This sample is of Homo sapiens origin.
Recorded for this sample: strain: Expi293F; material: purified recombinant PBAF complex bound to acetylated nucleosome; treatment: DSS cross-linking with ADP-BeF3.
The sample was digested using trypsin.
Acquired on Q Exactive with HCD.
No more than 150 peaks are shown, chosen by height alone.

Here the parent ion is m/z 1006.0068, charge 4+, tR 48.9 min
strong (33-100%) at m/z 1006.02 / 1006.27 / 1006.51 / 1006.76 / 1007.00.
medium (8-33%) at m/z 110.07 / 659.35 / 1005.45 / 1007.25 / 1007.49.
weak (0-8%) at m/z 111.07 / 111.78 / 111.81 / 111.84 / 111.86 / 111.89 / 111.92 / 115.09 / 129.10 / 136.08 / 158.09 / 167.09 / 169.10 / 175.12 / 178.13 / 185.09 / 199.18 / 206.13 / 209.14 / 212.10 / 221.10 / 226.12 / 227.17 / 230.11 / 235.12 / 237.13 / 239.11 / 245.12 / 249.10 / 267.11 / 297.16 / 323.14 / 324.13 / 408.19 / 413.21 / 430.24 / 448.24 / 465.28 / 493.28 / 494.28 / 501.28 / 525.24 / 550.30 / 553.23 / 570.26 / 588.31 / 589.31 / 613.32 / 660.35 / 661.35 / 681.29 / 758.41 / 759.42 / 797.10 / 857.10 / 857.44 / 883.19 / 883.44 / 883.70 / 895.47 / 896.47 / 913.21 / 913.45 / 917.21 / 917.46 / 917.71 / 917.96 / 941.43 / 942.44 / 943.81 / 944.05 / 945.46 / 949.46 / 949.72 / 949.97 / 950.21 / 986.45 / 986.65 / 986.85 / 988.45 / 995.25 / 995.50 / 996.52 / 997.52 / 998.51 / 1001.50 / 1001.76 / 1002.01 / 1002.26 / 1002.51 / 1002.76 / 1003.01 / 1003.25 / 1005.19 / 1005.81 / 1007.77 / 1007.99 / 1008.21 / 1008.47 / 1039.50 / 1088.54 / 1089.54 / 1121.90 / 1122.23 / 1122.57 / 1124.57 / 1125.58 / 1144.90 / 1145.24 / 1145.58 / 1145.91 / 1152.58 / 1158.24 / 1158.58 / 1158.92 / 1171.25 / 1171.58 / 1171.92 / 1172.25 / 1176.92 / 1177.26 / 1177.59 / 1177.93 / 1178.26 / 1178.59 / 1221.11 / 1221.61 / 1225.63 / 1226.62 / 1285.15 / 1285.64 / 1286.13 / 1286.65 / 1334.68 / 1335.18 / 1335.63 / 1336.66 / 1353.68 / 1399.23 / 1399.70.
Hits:
* LIEHPSSSH(+57.02)QMLSEIRPQAIEQVQTQTHVASAPASR [10%]
* LIEH(+57.02)PSSSHQMLSEIRPQAIEQVQTQTHVASAPASR [10%]
* LIEHPSSSHQMLSEIRPQAIE(+57.02)QVQTQTHVASAPASR [5%]
The peaks do not settle the modification site.
Peak labels (first sequence): 175.12 y1 | 430.24 y4 | 501.28 y5 | 588.31 y6 | 659.35 y7 | 758.41 y8 | 895.47 y9 | 448.24 y9^2+ | 996.52 y10 | 1124.57 y11 | 1225.63 y12 | 613.32 y12^2+ | 1353.68 y13 | 1176.92 y32^3+ | 917.21 y33^4+ | 949.46 y34^4+ | 227.17 b2 | 493.28 b4 | 1221.11 b21^2+ | 857.10 b22^3+ | 1334.68 b23^2+ | 1088.54 b28^3+ | 158.09 y1-NH3 | 245.12 y2-NH3 | 413.21 y4-NH3 | 1336.66 y13-NH3 | 199.18 a2 | 465.28 a4 | 1001.50 p-H2O^4+ | 1001.76 p-NH3^4+ | 169.10 internal AP | 185.09 internal PS | 209.14 internal HV-CO | 212.10 internal QT-H2O | 221.10 internal TH-H2O | 226.12 internal PQ | 230.11 internal QT | 235.12 internal HP | 237.13 internal HV | 239.11 internal TH | 249.10 internal EH-H2O | 267.11 internal EH | 297.16 internal PQA | 323.14 internal H(+57.02)Q | 553.23 internal PSSSH(+57.02) | 681.29 internal PSSSH(+57.02)Q | 110.07 imm(H) | 111.07 imm(H) M+1 | 494.28 b4 M+1 | 589.31 y6 M+1 | 660.35 y7 M+1 | 661.35 y7 M+2 | 759.42 y8 M+1 | 857.44 b22^3+ M+1 | 896.47 y9 M+1 | 917.46 y33^4+ M+1 | 917.71 y33^4+ M+2 | 917.96 y33^4+ M+3 | 949.72 y34^4+ M+1 | 949.97 y34^4+ M+2 | 997.52 y10 M+1 | 1002.01 p-NH3^4+ M+1 | 1002.26 p-NH3^4+ M+2 | 1002.51 p-NH3^4+ M+3 | 1125.58 y11 M+1 | 1177.26 y32^3+ M+1 | 1177.59 y32^3+ M+2 | 1177.93 y32^3+ M+3 | 1221.61 b21^2+ M+1 | 1226.62 y12 M+1 | 1335.18 b23^2+ M+1